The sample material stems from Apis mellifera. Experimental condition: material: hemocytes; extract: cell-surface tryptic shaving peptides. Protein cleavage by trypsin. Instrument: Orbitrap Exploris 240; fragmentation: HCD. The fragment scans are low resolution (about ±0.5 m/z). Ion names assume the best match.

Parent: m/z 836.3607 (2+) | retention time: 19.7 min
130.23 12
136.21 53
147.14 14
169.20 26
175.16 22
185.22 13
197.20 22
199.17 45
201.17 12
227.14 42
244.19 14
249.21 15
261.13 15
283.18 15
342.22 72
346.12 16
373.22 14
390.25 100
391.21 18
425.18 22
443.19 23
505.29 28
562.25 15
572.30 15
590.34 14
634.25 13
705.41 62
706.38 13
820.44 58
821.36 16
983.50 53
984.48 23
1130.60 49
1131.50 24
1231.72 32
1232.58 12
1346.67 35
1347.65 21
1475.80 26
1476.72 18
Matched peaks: y1 +R = 175.16, y4 +GSA = 390.25, y5 +D = 505.29, y6 +E = 634.25, y7 +A = 705.41, y8 +D = 820.44, y9 +Y = 983.50, y10 +F = 1130.60, y11 +T = 1231.72, y12 +D = 1346.67, y13 +E = 1475.80, b2 +VP = 197.20, y4-NH3 = 373.22, a2 = 169.20, imm. Y = 136.21, y4 M+1 = 391.21, y7 M+1 = 706.38, y8 M+1 = 821.36, y9 M+1 = 984.48, y10 M+1 = 1131.50, y11 M+1 = 1232.58, y12 M+1 = 1347.65, y13 M+1 = 1476.72
Top candidate: VPEDTFYDAEDGSAR
P(correct): 0.99
PTMs: none; Chemical formula: C71H102N18O29; Monoisotopic mass: 1670.7060 Da; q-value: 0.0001; Taxon: Apis mellifera; Observed mass: 1670.707 Da